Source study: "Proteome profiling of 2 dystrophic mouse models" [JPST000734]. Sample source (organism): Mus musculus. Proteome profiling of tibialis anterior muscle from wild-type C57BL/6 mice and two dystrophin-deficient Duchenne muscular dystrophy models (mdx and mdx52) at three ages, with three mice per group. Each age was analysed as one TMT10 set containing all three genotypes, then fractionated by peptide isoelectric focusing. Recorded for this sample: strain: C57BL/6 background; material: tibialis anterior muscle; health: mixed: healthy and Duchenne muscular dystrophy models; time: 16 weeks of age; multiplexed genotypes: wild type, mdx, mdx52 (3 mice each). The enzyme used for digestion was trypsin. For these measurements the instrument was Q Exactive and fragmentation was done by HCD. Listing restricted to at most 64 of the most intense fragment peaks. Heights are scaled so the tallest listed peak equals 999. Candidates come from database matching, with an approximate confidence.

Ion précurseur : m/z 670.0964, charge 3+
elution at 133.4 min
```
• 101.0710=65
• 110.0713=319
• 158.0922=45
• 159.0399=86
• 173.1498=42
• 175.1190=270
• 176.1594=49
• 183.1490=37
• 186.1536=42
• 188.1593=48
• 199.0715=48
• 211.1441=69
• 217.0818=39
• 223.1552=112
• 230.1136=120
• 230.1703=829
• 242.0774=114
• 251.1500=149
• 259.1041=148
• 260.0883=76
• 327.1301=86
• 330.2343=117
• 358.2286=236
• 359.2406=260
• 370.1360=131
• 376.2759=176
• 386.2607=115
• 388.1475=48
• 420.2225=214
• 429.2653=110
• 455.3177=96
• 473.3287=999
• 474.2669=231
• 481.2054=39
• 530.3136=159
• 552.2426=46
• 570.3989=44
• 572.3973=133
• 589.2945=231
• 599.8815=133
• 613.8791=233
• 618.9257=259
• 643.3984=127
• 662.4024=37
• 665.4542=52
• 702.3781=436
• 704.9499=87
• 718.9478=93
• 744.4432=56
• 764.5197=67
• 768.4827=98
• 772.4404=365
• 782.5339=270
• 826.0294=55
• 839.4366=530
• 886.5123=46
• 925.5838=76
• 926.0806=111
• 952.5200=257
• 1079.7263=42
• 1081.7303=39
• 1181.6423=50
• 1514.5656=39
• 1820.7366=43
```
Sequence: (tmt)-QATLEPK(tmt)PIVPK(tmt) (high, 99%)
Formula: C85[13C]12H165N18[15N]3O23
Precursor error: -1.3 ppm
Intensity explained: 48%
Cleavages seen: 11 of 11
Source protein: Junctophilin-2 (Jph2, Q9ET78)
Observed mass: 2007.267 Da
Stretches of unproven order: none
Annotation: 473.3287: y_2; 230.1703: intact tag; 772.4404: b_5; 782.5339: y_5; 618.9257: y_7++; 358.2286: b_1; 613.8791: b_7++; 376.2759: y_1; 530.3136: b_3; 572.3973: y_3; 643.3984: b_4; 330.2343: a_1; 429.2653: b_2; 768.4827: b_10++; 455.3177: y_2-H2O; 718.9478: b_9++; 764.5197: internal PK(tmt)PIV; 101.0710: Q immonium; 744.4432: a_5; 826.0294: y_11++; 665.4542: internal PK(tmt)PI; 570.3989: y_6++; 662.4024: b_8++